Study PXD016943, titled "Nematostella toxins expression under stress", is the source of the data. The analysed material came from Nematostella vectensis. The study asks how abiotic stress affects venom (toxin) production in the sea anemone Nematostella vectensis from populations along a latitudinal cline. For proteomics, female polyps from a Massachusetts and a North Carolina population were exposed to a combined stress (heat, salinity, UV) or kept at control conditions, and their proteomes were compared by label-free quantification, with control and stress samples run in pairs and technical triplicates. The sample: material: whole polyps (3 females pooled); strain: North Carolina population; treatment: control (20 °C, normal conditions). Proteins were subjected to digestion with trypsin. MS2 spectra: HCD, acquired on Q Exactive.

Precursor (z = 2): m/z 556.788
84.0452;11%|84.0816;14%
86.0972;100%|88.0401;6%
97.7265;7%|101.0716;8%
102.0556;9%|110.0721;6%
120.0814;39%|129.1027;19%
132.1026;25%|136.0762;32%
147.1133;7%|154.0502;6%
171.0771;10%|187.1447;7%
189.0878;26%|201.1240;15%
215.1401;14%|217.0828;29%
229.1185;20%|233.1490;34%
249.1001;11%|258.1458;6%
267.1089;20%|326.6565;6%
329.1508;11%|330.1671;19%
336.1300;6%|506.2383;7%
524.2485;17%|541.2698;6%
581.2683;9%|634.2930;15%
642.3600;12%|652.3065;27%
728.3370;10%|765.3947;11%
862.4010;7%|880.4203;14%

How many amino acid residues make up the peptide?
The peptide has 10 residues.

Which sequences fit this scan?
{"EHSGLQLDTL": "99%"}

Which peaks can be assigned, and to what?
Imm-L/I = 86.0972, y2 = 233.1490, internal DT = 217.0828, b6 = 652.3065, internal DT-CO = 189.0878, y1 = 132.1026, b2 = 267.1089, internal LD = 229.1185, y3-H2O = 330.1671, b5 = 524.2485, internal LD-CO = 201.1240, b6-H2O = 634.2930, b8 = 880.4203, y2-H2O = 215.1401, b2-H2O = 249.1001, b7 = 765.3947, Imm-E-H2O = 84.0452, a1 = 102.0556, Imm-Q = 101.0716, b8-H2O = 862.4010, b5-H2O = 506.2383, internal SGL = 258.1458, Imm-H = 110.0721, b3-H2O = 336.1300, b6++ = 326.6565, Imm-D = 88.0401

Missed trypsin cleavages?
None present.

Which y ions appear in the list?
y1 and y2.